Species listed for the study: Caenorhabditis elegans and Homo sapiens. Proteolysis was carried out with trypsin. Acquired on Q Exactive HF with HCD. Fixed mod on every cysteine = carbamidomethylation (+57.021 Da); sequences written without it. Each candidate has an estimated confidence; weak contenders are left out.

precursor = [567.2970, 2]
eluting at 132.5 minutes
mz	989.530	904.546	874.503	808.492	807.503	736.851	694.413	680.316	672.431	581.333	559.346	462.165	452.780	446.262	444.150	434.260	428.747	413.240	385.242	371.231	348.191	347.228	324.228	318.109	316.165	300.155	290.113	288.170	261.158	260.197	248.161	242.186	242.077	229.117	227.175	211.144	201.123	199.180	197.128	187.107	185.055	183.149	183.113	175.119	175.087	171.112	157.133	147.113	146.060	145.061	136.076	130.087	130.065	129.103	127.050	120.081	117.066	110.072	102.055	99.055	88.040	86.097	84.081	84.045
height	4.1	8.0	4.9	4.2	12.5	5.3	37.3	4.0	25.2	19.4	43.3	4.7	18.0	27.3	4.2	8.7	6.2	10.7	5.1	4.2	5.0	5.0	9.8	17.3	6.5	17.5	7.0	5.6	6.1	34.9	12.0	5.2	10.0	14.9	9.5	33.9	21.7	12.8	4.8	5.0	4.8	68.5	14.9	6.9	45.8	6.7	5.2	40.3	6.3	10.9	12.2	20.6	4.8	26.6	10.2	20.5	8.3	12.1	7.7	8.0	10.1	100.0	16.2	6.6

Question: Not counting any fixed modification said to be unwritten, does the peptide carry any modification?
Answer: Yes. What should be reported: oxidation on W4.

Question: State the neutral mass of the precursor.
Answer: It comes to 1132.579 Da, via (m/z − 1.00728) × 2.

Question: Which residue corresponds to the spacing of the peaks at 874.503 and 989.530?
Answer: Gap: 115.027 | Match: aspartate (D) | Residue mass: 115.027

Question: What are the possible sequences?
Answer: GSDW(ox)ILGELK
Confidence: 90%

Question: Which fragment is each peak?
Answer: y1 at 147.113; y2 at 260.197; y4 at 446.262; y5 at 559.346; y6 at 672.431; y7 at 874.503; y8 at 989.530; b2 at 145.061; b4 at 462.165; y1-H2O at 129.103; y1-NH3 at 130.087; y2-H2O at 242.186; y3-H2O at 371.231; y7-H2O++ at 428.747; b2-H2O at 127.050; b3-H2O at 242.077; b4-H2O at 444.150; a2 at 117.066; int. LGE at 300.155; int. ILGE at 413.240; imm E-H2O at 84.045; imm K-NH3 at 84.081; imm L/I at 86.097; imm D at 88.040; imm E at 102.055

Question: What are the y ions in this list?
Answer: y1, y2, y4, y5, y6, y7 and y8.

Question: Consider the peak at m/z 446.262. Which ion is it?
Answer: The peak at m/z 446.262 is assigned to y4, which represents the last 4 residues (GELK), charge 1+.

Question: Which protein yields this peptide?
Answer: NADH dehydrogenase [ubiquinone] flavoprotein 1, mitochondrial (nuo-1, Q17880, Caenorhabditis elegans), residues 83 to 92.

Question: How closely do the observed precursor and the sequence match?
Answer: The theoretical value, m/z 567.2955, yields a relative error of +2.7 ppm.